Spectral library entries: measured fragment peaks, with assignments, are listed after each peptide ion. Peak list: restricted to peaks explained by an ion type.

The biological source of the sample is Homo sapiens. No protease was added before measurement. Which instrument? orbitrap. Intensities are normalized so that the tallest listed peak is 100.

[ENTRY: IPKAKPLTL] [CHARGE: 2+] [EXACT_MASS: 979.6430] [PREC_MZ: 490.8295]
m/e	rel_int	assignment
70.066	26	immonium P
74.061	3	immonium T
84.081	7	immonium K-NH3
86.097	43	immonium L/I
132.102	8	y1
183.149	8	a2
211.144	7	b2
215.139	2	y2-H2O
226.154	9	int. PK
233.149	10	y2
297.192	2	int. PKA
312.192	2	int. PLT
328.234	2	int. KAK
377.249	2	y7-NH3(2+)
410.278	3	b4
443.285	10	y4
538.373	2	b5
571.380	3	y5
635.424	8	b6
642.422	19	y6
748.504	2	b7
770.512	26	y7
821.559	2	a8
849.547	20	b8
867.564	100	y8
980.648	13	precursor
Chance of being right: 99%

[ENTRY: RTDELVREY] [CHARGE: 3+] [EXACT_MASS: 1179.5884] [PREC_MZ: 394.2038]
m/e	rel_int	assignment
86.097	57	immonium L/I
88.040	2	immonium D
102.055	12	immonium E
112.087	3	immonium R-NH3
136.076	13	immonium Y
182.080	4	y1
241.129	2	b2-NH3
256.177	4	int. VR
258.156	4	b2
293.112	4	y2-H2O
356.156	3	b3-NH3
369.258	1	int. LVR
373.182	54	b3
385.217	3	int. VRE
435.742	3	b7(2+)
449.212	2	y3-H2O
450.197	7	y3-NH3
467.225	36	y3
474.230	20	a4
484.217	4	b4-H2O
485.201	2	b4-NH3
500.268	1	b8(2+)
502.225	88	b4
548.281	2	y4-H2O
566.292	100	y4
587.313	5	a5
597.297	2	b5-H2O
615.310	18	b5
679.378	18	y5
1180.599	17	precursor
Chance of being right: 99%

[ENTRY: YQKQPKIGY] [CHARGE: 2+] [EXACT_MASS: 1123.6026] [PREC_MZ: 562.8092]
m/e	rel_int	assignment
84.045	7	immonium Q-NH3
84.081	33	immonium K-NH3
86.097	81	immonium L/I
101.071	6	immonium Q
136.076	100	immonium Y
182.081	30	y1
226.154	19	int. PK
239.101	9	y2
275.102	11	b2-NH3
292.129	21	b2
339.239	8	int. PKI
472.274	3	b8(2+)
472.768	9	y8-NH3(2+)
480.283	6	y4
530.277	4	b4-H2O
548.280	24	b4
577.331	64	y5
688.376	21	y6-NH3
705.387	3	y6
833.488	38	y7
944.514	3	y8-NH3
Chance of being right: 99%

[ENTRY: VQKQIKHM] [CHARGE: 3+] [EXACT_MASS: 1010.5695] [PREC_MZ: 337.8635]
m/e	rel_int	assignment
72.080	100	immonium V
84.045	5	immonium Q-NH3
84.081	17	immonium K-NH3
86.097	10	immonium L/I
101.071	6	immonium Q
104.053	16	immonium M
110.071	19	immonium H
150.058	12	y1
211.108	3	b2-NH3
228.135	4	b2
269.107	2	y2-H2O
287.117	28	y2
384.215	2	y6-NH3(2+)
415.212	6	y3
423.256	2	b7-NH3(2+)
528.294	4	y4
639.331	4	y5-NH3
656.356	6	y5
784.447	12	y6
895.485	46	y7-NH3
912.515	6	y7
Chance of being right: 99%